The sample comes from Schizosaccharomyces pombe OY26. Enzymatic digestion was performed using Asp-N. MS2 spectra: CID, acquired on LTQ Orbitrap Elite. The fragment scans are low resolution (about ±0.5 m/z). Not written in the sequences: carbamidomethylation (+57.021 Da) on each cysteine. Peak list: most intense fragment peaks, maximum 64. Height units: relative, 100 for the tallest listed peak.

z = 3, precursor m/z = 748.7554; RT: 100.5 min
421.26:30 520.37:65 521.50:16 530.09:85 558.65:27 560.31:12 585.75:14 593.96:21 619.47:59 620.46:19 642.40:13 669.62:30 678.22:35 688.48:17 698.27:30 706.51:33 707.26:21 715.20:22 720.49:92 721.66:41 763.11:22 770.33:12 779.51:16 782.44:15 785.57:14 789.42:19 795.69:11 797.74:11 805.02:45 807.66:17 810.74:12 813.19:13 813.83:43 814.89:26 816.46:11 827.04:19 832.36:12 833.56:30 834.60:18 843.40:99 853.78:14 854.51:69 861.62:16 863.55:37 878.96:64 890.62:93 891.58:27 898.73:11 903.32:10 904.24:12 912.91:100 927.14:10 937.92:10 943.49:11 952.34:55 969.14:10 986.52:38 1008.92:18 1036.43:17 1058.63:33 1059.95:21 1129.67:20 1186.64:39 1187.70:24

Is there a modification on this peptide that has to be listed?
No modifications to list.

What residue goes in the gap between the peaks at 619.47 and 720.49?
For a gap of 101.02, the match is threonine (T), with residue mass 101.05.

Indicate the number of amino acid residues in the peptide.
It has 22 residues.

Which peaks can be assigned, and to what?
y3 +FVR = 421.26, y4 +V = 520.37, y5 +V = 619.47, y6 +T = 720.49, y7 +I = 833.56, y8 +G = 890.62, y11++ +GPA = 558.65, y14++ +KNA = 715.20, y17++ +GAQ = 843.40, y18++ +A = 878.96, y19++ +F = 952.34, y20++ +I = 1008.92, b5 = 560.31, b7 +GA = 688.48, b8 +Q = 816.46, b11 +KNA = 1129.67, b14++ +GPA = 678.22, b15++ +G = 706.51, b16++ +I = 763.11, b19++ +TVV = 912.91, b20++ +F = 986.52, b10++ or y10++ = 530.09, b12++ or y12++ = 593.96, y10 or b10 = 1058.63, b12 or y12 = 1186.64, y4 M+1 = 521.50, y5 M+1 = 620.46, y6 M+1 = 721.66, y7 M+1 = 834.60, y8 M+1 = 891.58

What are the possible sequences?
DIIFAGAQKNAGPAGITVVFVR
Match probability: 0.99

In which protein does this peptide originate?
Putative phosphoserine aminotransferase (SPAC1F12.07, Q10349), residues 207 to 228.

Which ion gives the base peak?
The peak at m/z 912.91 belongs to b19++, i.e. the first 19 residues (DIIFAGAQKNAGPAGITVV), charge 2+.

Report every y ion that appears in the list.
y3, y4, y5, y6, y7, y8, y11, y14, y17, y18, y19 and y20.

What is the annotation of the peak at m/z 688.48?
m/z 688.48 represents b7, namely the first 7 residues (DIIFAGA), charge 1+.